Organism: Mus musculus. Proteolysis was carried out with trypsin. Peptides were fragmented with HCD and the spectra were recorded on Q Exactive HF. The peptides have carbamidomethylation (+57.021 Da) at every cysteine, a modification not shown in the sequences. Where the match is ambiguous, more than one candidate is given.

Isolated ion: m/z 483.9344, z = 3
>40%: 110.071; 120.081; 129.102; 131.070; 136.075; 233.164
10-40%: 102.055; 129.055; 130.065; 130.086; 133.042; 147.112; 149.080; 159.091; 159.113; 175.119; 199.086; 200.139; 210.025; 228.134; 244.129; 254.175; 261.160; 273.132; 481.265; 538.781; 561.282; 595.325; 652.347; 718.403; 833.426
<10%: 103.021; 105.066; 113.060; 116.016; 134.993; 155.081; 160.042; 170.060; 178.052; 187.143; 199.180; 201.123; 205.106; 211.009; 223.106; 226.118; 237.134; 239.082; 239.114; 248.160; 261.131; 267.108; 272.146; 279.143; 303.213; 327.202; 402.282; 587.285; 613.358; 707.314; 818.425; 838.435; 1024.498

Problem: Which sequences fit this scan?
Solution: FLIDKN[Deamidated]GCVVKR - 0.99

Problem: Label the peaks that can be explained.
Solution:
- 120.081: immonium F
- 133.042: immonium C(cam)
- 175.119: y1
- 233.164: a2
- 261.160: b2
- 303.213: y2
- 402.282: y3
- 481.265: y8^2
- 538.781: y9^2
- 595.325: y10^2
- 718.403: y6
- 833.426: y7

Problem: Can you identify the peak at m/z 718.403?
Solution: The signal at m/z 718.403 is annotated y6: the last 6 residues (GCVVKR), charge 1+.

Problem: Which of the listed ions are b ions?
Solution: b2.

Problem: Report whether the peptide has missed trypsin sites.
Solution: 2 found, after K5 and K11.